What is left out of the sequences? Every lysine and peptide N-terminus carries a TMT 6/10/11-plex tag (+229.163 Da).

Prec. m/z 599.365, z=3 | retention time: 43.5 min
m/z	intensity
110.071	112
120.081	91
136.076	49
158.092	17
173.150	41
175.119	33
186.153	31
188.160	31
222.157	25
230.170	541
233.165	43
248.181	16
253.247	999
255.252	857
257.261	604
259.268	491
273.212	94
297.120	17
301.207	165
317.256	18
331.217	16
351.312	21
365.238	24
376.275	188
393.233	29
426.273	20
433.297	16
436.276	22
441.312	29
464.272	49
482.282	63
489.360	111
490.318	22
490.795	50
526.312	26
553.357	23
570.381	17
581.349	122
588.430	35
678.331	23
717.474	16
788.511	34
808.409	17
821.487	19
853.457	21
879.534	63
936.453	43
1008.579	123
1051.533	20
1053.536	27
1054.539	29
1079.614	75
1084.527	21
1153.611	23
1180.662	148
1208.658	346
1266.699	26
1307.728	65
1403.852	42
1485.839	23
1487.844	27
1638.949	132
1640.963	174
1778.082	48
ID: YKEEAEVLK
Certainty: 99%
Alternatives: none close
Modifications: only the fixed ones; Elemental formula: C74[13C]12H141N14[15N]3O23; Cleavages seen: 7 of 8; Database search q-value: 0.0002; Taxon: Pisum sativum; Residues whose order the peaks leave open: K2-E3
Fragment annotation: 136.076 immonium Y, 230.170 whole tag, 365.238 a1, 376.275 y1, 393.233 b1, 489.360 y2, 588.430 y3, 717.474 y4, 788.511 y5, 879.534 b3, 1008.579 b4, 1079.614 b5, 1180.662 a6, 1208.658 b6, 1307.728 b7, 1403.852 y8

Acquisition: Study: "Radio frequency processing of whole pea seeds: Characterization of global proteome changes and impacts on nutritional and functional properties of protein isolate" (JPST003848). The biological material was derived from Lathyrus oleraceus subsp. oleraceus. Recorded for this sample: material: seed protein isolate. The protease here was trypsin. Spectra were acquired on Q Exactive.